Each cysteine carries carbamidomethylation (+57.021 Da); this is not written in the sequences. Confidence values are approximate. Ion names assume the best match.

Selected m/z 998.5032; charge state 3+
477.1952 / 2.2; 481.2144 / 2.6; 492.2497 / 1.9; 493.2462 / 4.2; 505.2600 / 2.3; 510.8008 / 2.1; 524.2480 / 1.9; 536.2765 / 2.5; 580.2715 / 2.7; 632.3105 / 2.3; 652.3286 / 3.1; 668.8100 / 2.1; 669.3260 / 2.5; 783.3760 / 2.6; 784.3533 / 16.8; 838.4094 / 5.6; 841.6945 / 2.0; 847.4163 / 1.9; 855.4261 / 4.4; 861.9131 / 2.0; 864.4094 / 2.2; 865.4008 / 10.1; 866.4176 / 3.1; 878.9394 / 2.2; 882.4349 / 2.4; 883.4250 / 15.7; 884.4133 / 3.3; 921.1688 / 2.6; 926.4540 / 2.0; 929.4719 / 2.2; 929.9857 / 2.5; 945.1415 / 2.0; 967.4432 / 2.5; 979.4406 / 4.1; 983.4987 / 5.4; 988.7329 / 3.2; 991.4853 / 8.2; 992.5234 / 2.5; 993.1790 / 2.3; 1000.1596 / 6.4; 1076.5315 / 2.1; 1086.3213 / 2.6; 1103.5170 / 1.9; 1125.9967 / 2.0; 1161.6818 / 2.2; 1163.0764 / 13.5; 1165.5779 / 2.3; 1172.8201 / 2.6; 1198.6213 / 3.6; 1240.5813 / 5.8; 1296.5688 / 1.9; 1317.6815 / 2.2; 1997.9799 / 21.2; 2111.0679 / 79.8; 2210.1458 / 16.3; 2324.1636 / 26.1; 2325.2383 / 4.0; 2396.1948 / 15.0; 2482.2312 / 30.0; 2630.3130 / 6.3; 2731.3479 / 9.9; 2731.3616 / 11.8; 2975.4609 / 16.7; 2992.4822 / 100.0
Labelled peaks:
2111.0679	y(19)
2210.1458	y(20)
1163.0764	y(21)++
2396.1948	y(22)
1198.6213	y(22)++
2630.3130	y(24)
2731.3479	y(25)
669.3260	b(6)
784.3533	b(7)
883.4250	b(8)
493.2462	b(4)-H2O
580.2715	b(5)-H2O
865.4008	b(8)-H2O
855.4261	a(8)
Best match: YVTFSAN[Deamidated]VPTGDVDYLMVRPMGTFAIK (confidence 60%)
Precursor neutral mass: 2992.488 Da

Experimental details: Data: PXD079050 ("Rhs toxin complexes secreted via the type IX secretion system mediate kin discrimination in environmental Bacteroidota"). Species sampled: Chryseobacterium nematophagum. Recorded for this sample: material: culture supernatant (secreted proteins); genotype: wild type; time: overnight culture; extract: TCA precipitation. Cleavage enzyme: trypsin. Acquisition instrument: timsTOF HT.